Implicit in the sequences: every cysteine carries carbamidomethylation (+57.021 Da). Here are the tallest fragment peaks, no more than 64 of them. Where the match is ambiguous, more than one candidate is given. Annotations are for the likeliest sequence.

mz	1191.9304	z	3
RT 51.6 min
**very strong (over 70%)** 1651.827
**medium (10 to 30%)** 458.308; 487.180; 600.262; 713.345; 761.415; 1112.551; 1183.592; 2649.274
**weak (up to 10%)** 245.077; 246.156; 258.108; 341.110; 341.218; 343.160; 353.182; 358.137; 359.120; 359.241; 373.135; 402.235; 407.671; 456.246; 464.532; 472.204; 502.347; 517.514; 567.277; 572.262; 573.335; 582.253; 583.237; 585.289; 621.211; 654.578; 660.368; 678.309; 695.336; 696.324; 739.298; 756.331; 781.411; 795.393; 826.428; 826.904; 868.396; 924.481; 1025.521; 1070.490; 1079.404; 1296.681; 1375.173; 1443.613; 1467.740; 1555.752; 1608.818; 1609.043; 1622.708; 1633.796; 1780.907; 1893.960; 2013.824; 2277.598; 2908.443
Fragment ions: y2 +AR at 246.156, y3 +I at 359.241, y4 +V at 458.308, y5 +D at 573.335, y6 +S at 660.368, y7 +T at 761.415, y8 +Y at 924.481, y9 +T at 1025.521, y10 +S at 1112.551, y11 +A at 1183.592, y12 +L at 1296.681, y14 +GN at 1467.740, y16 +PS at 1651.827, y18 +NK at 1893.960, y25 at 2649.274, b3 +IIN at 341.218, b4 +D at 456.246, b5 +E at 585.289, b6 +Q at 713.345, b7 +I at 826.428, b5-H2O at 567.277, b6-H2O at 695.336, b6-NH3 at 696.324, int(DE) at 245.077, int(EQ) at 258.108, int(NDE-H2O) at 341.110, int(IND) at 343.160, int(NNE) at 358.137, int(NDE) at 359.120, int(DEQ) at 373.135, int(INDE) at 472.204, int(NDEQ) at 487.180
Rank 1: IINDEQIVNGQNNEVNKPSGNLASTYTSDVIAR
ID confidence: almost certain
Molecular formula: C150H245N45O56
Calculated mass: 3572.7707 Da
Precursor error: -0.4 ppm
Explained intensity: 76%
Bonds covered: 20 of 32
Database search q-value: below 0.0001
Precursor neutral mass: 3572.769 Da

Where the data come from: The biological material was derived from Schistosoma mansoni. Experimental condition: material: esophageal fragment; time: adult, 45 days after mouse infection. The proteins had been digested by trypsin.